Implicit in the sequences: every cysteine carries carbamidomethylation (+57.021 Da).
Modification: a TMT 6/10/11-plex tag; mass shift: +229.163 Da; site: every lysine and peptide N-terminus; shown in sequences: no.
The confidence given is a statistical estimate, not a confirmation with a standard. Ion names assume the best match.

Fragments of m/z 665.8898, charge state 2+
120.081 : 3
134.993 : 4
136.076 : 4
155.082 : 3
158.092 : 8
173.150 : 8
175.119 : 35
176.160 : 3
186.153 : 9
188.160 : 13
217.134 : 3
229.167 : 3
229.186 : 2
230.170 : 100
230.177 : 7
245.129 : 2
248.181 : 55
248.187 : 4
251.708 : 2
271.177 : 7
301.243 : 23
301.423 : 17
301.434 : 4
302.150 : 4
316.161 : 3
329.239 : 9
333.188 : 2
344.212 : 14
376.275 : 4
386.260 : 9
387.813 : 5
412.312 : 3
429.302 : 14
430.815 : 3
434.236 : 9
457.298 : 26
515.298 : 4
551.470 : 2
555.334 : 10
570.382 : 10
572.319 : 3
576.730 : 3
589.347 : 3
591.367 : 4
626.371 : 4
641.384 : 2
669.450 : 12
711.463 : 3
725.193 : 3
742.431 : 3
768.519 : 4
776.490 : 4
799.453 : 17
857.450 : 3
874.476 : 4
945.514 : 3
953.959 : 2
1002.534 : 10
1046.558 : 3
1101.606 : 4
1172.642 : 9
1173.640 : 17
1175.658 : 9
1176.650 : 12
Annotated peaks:
* 175.119 = y1 +R
* 589.347 = y5
* 874.476 = y8 +PST
* 945.514 = y9 +A
* 1002.534 = y10 +G
* 329.239 = b1 +V
* 386.260 = b2 +G
* 457.298 = b3 +A
* 641.384 = b5 +PS
* 742.431 = b6 +T
* 799.453 = b7 +G
* 158.092 = y1-17
* 271.177 = y2-17
* 515.298 = y4-17
* 572.319 = y5-17
* 857.450 = y8-17
* 301.243 = a1
* 429.302 = a3
* 302.150 = internal-GPF
* 120.081 = Imm-F
* 230.170 = intact tag
Best match: VGAPSTGPFLR
Reliability: 99%
Alternatives: none
Chemical formula: C58[13C]4H100N15[15N]O16; Calculated monoisotopic mass: 1329.7608 Da; Precursor mass error: +3.2 ppm; Explained intensity: 49%; Cleavages seen: 7 of 10; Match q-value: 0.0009; Protein match: Protein KIBRA (Wwc1, Q5SXA9); Location: 902-912
Further peaks fit a co-eluting peptide: NLLVVETSAR, charge 2, m/z 665.90; its peaks: y3 333.188, y4 434.236, b3 570.382, b4 669.450, b5 768.519

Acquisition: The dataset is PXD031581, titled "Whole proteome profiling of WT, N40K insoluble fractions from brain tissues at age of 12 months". Sample source (organism): Mus musculus. The sample: run type: fraction series; material: hippocampus; time: 12 months of age; extract: RIPA-insoluble fraction (8 M urea, 2% SDS); tmt mix: wild type and N40K transgenic; fraction: 15. The peptides result from digestion with trypsin. How were the spectra acquired? On Q Exactive HF, using HCD.